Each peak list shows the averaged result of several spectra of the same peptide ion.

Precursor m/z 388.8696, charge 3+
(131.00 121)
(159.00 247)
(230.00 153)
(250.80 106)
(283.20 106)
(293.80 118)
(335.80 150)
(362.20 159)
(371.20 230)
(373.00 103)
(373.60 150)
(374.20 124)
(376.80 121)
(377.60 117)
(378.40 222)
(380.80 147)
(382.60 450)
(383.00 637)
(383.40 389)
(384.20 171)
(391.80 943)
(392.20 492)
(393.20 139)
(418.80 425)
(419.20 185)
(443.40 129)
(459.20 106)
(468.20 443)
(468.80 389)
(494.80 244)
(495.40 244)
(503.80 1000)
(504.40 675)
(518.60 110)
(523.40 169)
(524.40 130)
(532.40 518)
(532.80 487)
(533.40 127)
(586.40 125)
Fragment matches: 131.00: a2 | 159.00: b2 | 230.00: b3 | 293.80: y5(2+) | 362.20: y6(2+) | 374.20: y3-H2O | 383.00: precursor-H2O(3+) | 392.20: y3 | 393.20: y3 M+1 | 418.80: y7(2+) | 468.20: y8(2+) | 503.80: y9(2+) | 532.40: y10(2+) | 586.40: y5
Candidate: TGAVLHHGNMK (99%)
Elemental formula: C49H81N17O14S
Monoisotopic mass: 1163.5870 Da
Explained intensity: 42%
Bonds covered: 7 of 10
Order taken from the database: H7-G8, N9-K11

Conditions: This sample is of Danio rerio origin. The fragmentation method was CID. Fragment masses are of low resolution, good to about 0.5 m/z.